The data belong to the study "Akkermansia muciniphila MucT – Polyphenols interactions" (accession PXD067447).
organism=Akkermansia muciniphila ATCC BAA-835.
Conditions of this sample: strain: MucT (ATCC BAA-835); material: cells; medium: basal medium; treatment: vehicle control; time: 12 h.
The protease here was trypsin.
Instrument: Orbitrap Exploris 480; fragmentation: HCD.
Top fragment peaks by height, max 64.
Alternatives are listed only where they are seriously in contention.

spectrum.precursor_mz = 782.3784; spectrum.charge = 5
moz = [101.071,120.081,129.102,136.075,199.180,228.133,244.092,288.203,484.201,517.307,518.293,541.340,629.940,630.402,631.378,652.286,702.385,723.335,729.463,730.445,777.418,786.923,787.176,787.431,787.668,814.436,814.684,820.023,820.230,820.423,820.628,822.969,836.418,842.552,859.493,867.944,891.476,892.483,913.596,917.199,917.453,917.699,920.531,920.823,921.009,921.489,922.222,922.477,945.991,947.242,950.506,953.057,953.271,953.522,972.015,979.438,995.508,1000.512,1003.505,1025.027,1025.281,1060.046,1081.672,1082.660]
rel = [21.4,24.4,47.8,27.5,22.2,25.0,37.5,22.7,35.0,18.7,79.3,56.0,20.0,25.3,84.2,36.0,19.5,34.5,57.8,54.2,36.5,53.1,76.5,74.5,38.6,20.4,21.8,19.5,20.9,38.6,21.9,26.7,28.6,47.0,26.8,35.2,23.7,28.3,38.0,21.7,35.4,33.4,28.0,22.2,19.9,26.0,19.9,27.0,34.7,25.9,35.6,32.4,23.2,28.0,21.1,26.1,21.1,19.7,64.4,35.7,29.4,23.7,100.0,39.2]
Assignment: QDPENGAGSAALEKAWNLCDEKKFDEAMEVLTELR
Confidence: 60%
Fragment matches: a(1) = 101.071, imm(F) = 120.081, b(2) = 244.092, y(2) = 288.203, y(4) = 518.293, y(5) = 631.378, y(6) = 730.445, y(7) = 859.493